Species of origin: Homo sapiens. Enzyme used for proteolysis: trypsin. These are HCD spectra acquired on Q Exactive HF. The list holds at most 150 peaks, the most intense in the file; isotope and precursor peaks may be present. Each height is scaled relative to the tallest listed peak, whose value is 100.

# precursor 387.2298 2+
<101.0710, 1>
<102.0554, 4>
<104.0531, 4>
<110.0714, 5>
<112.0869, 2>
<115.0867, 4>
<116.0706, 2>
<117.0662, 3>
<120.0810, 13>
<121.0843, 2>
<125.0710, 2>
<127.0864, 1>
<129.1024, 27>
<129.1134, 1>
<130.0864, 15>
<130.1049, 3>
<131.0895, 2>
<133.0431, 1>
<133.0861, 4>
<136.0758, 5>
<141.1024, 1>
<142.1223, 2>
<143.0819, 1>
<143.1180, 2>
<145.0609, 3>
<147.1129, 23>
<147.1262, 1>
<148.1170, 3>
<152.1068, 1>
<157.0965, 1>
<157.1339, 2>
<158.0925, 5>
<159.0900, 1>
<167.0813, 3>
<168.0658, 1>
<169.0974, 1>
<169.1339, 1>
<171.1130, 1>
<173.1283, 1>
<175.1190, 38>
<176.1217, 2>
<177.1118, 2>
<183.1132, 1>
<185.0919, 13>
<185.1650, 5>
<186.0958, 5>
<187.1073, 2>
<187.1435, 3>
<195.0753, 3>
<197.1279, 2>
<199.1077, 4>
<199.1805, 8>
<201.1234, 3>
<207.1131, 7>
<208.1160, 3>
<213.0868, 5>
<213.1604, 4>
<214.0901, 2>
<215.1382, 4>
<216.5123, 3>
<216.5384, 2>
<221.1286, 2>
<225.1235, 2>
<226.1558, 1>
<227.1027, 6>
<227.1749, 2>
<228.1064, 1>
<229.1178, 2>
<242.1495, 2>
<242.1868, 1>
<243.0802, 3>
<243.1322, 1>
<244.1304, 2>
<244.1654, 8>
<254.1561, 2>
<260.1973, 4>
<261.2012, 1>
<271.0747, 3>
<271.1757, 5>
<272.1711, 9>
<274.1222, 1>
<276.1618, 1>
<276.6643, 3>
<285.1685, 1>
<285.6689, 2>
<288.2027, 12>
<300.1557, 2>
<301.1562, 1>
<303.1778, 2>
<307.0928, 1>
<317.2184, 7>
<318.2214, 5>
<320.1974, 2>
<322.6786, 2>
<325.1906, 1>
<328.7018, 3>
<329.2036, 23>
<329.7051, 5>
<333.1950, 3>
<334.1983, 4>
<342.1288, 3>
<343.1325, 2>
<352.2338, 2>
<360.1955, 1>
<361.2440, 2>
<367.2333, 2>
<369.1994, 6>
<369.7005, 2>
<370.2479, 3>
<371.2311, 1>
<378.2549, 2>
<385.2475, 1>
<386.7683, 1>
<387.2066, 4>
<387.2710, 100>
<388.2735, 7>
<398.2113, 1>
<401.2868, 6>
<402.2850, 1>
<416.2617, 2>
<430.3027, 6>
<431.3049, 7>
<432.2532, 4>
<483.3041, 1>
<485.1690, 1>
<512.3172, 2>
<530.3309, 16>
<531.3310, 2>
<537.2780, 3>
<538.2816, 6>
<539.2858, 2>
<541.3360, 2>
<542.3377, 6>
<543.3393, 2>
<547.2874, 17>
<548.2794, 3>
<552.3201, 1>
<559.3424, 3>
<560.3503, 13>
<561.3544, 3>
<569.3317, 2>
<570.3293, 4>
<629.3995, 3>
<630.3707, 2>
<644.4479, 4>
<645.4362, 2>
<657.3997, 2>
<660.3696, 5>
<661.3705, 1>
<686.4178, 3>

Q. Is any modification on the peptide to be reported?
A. No modifications to list.

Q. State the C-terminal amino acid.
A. Arginine, R.

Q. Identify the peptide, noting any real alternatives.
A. {"SGVEIIR": 0.99}

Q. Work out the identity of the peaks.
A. imm E 102.0554, imm R-NH3 112.0869, a2 117.0662, imm R 129.1134, b2 145.0609, y1-NH3 158.0925, y1 175.1190, y1 M+1 176.1217, b3 244.1304, y2-NH3 271.1757, y2 288.2027, y3 401.2868, y4-H2O 512.3172, y4 530.3309, y4 M+1 531.3310, y5 629.3995, y6 686.4178
Apparently also in the isolation window: DPELGLK, 2+, precursor 386.22. Ions: y1 147.1129, b2 213.0868, y2 260.1973, y3 317.2184, b3 342.1288, y4 430.3027, y5 559.3424